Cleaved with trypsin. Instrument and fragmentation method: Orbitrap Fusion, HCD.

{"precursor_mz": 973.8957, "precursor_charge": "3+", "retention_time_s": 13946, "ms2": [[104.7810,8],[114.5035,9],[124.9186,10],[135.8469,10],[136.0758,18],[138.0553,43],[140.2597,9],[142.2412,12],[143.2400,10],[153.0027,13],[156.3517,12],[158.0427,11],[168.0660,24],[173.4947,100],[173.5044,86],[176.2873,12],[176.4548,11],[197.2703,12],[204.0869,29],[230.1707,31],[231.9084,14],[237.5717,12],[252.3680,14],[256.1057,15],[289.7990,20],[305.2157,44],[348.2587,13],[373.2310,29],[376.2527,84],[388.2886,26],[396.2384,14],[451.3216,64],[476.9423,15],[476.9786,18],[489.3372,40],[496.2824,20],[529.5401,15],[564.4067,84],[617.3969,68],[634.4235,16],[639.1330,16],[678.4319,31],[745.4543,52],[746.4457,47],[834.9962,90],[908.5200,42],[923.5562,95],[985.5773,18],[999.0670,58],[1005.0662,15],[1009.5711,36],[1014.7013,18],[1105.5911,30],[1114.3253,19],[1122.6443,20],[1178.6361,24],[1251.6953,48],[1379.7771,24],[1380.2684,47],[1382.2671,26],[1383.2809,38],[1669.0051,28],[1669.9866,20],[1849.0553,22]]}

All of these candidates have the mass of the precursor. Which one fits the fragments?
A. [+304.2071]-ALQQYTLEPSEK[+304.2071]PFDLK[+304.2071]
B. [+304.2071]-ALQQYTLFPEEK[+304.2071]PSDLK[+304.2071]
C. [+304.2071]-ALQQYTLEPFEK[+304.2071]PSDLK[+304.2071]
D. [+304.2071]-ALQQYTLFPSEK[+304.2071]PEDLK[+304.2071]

A.

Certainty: firm, 99%
Peak labels: 136.0758 Y immonium | 305.2157 intact tag | 348.2587 a1 | 376.2527 b1 | 451.3216 y1 | 489.3372 b2 | 564.4067 y2 | 617.3969 b3 | 678.4319 y6^2 | 745.4543 b4 | 834.9962 y9^2 | 908.5200 b5 | 923.5562 y5 | 999.0670 b12^2 | 1009.5711 b6 | 1122.6443 b7 | 1178.6361 b15^2 | 1251.6953 b8